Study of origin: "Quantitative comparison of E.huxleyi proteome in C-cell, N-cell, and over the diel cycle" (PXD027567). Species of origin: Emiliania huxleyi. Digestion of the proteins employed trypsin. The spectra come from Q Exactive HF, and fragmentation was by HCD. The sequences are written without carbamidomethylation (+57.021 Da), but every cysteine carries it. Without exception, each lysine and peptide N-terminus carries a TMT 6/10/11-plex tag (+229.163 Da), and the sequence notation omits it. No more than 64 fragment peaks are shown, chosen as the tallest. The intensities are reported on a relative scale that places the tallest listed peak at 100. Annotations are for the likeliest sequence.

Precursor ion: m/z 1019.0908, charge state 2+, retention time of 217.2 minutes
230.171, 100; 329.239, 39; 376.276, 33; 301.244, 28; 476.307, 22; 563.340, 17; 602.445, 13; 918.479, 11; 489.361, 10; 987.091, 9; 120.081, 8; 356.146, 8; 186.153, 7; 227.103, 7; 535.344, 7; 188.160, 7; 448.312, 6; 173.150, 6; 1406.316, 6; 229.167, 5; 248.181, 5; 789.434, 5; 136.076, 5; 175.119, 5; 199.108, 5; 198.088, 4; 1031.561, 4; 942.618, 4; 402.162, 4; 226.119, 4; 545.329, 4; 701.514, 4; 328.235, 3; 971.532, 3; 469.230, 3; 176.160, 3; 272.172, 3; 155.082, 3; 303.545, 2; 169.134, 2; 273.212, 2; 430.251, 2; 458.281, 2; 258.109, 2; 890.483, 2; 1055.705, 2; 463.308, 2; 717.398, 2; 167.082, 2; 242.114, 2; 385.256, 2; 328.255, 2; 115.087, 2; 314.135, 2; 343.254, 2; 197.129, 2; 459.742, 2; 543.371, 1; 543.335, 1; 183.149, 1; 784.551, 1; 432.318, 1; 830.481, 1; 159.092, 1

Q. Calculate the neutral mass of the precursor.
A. 2036.167 Da [(m/z − 1.00728) × 2].

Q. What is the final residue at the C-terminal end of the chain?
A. Lysine (K).

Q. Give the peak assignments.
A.
y1: 376.28
y2: 489.36
y3: 602.45
y4: 701.51
b1: 329.24
b2: 476.31
b3: 563.34
b5: 789.43
b6: 918.48
b7: 1031.56
y5-CH4SO: 784.55
y7-CH4SO: 942.62
y8-CH4SO: 1055.71
b3-H2O: 545.33
a1: 301.24
a2: 448.31
a3: 535.34
a6: 890.48
parent-CH4SO(2+): 987.09
internal PE-CO: 199.11
internal PE: 227.10
internal SPE: 314.14
internal PEE: 356.15
internal PEEI: 469.23
F immonium: 120.08
intact tag: 230.17

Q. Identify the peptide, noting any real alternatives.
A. {"VFSPEEISAM[+15.9949]VLIK": 0.99}

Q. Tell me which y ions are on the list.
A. y1, y2, y3 and y4.

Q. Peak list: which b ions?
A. b1, b2, b3, b5, b6 and b7.

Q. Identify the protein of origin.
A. Heat shock protein 70 (EMIHUDRAFT_442092, R1F8P6), residues 133 to 146 (not unique: other genes encoding it, 1).

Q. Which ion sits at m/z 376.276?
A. You are looking at y1 at m/z 376.276, which corresponds to the last residue (K), charge 1+.